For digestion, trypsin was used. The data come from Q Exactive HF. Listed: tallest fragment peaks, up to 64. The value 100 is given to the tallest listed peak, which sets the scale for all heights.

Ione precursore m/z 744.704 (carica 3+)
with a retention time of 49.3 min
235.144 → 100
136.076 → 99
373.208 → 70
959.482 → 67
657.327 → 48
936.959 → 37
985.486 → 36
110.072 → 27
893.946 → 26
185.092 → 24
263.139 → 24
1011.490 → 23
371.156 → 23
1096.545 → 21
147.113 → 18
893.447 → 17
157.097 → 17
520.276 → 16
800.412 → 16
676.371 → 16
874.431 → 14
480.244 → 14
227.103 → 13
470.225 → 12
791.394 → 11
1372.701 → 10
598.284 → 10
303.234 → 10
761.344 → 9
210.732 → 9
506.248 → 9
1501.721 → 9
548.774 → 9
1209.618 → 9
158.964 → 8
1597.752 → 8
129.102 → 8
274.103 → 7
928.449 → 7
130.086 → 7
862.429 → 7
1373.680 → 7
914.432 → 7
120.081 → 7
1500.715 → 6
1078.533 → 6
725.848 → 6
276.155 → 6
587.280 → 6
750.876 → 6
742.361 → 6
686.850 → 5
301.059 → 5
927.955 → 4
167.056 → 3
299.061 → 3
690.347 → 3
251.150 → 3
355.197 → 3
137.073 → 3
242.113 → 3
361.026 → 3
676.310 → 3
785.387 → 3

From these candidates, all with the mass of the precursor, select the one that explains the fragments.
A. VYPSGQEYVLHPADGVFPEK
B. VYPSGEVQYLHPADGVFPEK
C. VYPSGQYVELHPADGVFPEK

(B)
Ion types: b and y; matched: 17 for A, 20 for B and 16 for C.

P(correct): 99%
Assigned peaks: [(110.07, "Imm-H"), (120.08, "Imm-F"), (129.10, "y1-H2O"), (130.09, "y1-NH3"), (136.08, "Imm-Y"), (147.11, "y1"), (157.10, "internal GV"), (185.09, "internal PS"), (227.10, "internal PE"), (235.14, "a2"), (242.11, "internal PSG"), (251.15, "internal LH"), (263.14, "b2"), (274.10, "internal SGE"), (276.16, "y2"), (355.20, "y3-H2O"), (371.16, "internal PSGE"), (373.21, "y3"), (470.23, "internal PSGEV"), (480.24, "y9²⁺"), (520.28, "y4"), (548.77, "y10²⁺"), (587.28, "internal PADGVF"), (598.28, "internal PSGEVQ"), (657.33, "y18³⁺"), (676.37, "y6"), (686.85, "y12²⁺"), (742.36, "y13-NH3²⁺"), (750.88, "y13²⁺"), (791.39, "y7"), (800.41, "y14²⁺"), (862.43, "y8"), (893.45, "y16²⁺"), (893.95, "y16²⁺ isotope"), (927.96, "y17-H2O²⁺"), (928.45, "y17-NH3²⁺"), (936.96, "y17²⁺"), (959.48, "y9"), (985.49, "y18²⁺"), (1078.53, "y10-H2O"), (1096.55, "y10"), (1209.62, "y11"), (1372.70, "y12")]